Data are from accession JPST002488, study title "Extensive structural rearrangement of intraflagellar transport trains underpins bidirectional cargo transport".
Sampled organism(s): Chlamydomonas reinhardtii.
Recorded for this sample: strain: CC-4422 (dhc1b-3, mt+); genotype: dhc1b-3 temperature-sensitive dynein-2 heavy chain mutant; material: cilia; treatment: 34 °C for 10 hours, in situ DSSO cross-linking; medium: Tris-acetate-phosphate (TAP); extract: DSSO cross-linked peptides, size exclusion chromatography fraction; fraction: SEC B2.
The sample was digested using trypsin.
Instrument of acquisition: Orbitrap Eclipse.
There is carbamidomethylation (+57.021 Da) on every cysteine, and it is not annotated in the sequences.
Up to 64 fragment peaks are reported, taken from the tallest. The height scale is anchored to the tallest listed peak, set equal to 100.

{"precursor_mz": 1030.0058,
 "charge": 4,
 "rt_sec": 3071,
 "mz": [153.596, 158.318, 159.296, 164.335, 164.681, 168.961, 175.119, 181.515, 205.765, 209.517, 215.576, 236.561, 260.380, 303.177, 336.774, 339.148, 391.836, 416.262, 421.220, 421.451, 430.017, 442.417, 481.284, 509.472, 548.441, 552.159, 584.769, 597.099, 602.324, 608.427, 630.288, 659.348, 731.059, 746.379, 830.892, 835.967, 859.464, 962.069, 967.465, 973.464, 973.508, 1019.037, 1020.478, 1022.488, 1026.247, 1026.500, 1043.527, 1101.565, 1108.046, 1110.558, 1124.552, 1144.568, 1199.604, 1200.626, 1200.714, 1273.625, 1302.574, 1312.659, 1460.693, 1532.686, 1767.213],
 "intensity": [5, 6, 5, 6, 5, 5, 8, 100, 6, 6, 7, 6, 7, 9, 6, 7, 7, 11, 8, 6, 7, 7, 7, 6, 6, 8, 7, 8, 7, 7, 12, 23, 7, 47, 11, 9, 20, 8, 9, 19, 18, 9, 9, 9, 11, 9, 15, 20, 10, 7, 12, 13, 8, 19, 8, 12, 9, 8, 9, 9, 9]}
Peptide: ESYIHPQFNADVMKPLTIEALM(ox)DQEVQNLSGGELQR (very likely)
Intensity explained: 36%; Cleavages seen: 15 of 35; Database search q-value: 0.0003; Source protein: Uncharacterized protein (CHLRE_09g409350v5, A0A2K3DFI2); Location: 452-487; Organism: Chlamydomonas reinhardtii; Order taken from the database: E1-H5, P6-D11, V12-M13, P15-L21, M22-E25, G32-E33
Peak labels:
ion	m/z
y1	175.119
y2	303.177
y3	416.262
y5	602.324
b5	630.288
y6	659.348
y7	746.379
b14²⁺	830.892
y8	859.464
y9	973.508
y10	1101.565
b29³⁺	1124.552
b21²⁺	1199.604
y11	1200.626
b11	1302.574
y12-NH3	1312.659
b13	1532.686